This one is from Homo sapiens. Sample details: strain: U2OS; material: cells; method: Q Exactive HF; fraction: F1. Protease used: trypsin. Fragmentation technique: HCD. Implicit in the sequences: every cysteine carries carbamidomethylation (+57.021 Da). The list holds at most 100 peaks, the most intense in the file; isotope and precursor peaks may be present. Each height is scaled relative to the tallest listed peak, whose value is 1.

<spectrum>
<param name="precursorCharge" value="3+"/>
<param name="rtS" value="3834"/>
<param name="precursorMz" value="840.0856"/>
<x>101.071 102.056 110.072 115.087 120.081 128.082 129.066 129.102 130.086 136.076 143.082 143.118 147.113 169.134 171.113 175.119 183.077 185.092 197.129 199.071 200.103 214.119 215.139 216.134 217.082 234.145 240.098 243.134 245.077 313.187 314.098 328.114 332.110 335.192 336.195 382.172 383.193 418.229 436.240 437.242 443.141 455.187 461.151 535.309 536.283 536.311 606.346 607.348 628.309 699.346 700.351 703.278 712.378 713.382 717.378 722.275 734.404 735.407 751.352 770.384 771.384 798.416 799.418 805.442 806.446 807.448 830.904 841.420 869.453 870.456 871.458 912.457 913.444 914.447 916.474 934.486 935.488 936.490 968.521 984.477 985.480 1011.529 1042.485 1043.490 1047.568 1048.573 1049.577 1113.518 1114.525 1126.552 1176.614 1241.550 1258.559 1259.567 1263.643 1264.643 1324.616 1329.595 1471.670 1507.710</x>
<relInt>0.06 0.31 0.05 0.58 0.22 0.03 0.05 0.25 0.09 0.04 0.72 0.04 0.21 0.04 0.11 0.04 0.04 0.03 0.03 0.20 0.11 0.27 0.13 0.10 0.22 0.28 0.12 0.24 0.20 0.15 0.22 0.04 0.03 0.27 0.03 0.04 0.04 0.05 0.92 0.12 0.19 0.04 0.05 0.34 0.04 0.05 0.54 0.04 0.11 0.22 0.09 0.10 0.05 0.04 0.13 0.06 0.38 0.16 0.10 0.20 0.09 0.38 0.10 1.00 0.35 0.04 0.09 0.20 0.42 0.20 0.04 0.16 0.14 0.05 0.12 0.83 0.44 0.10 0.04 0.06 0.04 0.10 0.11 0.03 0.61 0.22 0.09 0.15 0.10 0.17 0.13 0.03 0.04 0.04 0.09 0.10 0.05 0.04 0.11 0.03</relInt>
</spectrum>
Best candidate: (+43.01)-VAPSKWEAVDESELEAQAVTTSK
How sure: firm
Mods: carbamylation on the N-terminus; Molecular formula: C108H172N28O41; Error: +4.6 ppm; Explained intensity: 77%; Source protein: U2 snRNP-associated SURP motif-containing protein (U2SURP, O15042); Position in protein: 756-778; Protein's organism: Homo sapiens; Measured neutral mass: 2517.235 Da
Peak annotations: 147.11 is y1 | 234.15 is y2 | 335.19 is y3 | 436.24 is y4 | 535.31 is y5 | 606.35 is y6 | 734.40 is y7 | 805.44 is y8 | 934.49 is y9 | 1047.57 is y10 | 1176.61 is y11 | 1263.64 is y12 | 1507.71 is y14 | 143.08 is b1 | 214.12 is b2 | 712.38 is b6 | 912.46 is b8 | 1011.53 is b9 | 1126.55 is b10 | 1471.67 is b13 | 129.10 is y1-H2O | 130.09 is y1-NH3 | 216.13 is y2-H2O | 418.23 is y4-H2O | 717.38 is y7-NH3 | 916.47 is y9-H2O | 830.90 is y16-NH3^2 | 1324.62 is b12-H2O | 115.09 is a1 | 143.12 is AV-CO internal | 171.11 is AV internal | 185.09 is PS internal | 199.07 is ES-H2O internal | 200.10 is AQ internal | 215.14 is EL-CO internal | 217.08 is ES internal | 243.13 is EL internal | 245.08 is DE internal | 313.19 is PSK internal | 314.10 is DES-H2O internal | 332.11 is DES internal | 461.15 is DESE internal | 628.31 is PSKWE internal | 699.35 is PSKWEA internal | 101.07 is imm Q | 102.06 is imm E | 336.20 is y3+i | 437.24 is y4+i | 536.31 is y5+i | 607.35 is y6+i | 700.35 is PSKWEA internal+i | 713.38 is b6+i | 735.41 is y7+i | 806.45 is y8+i | 807.45 is y8+2i | 935.49 is y9+i | 936.49 is y9+2i | 1048.57 is y10+i | 1049.58 is y10+2i | 1264.64 is y12+i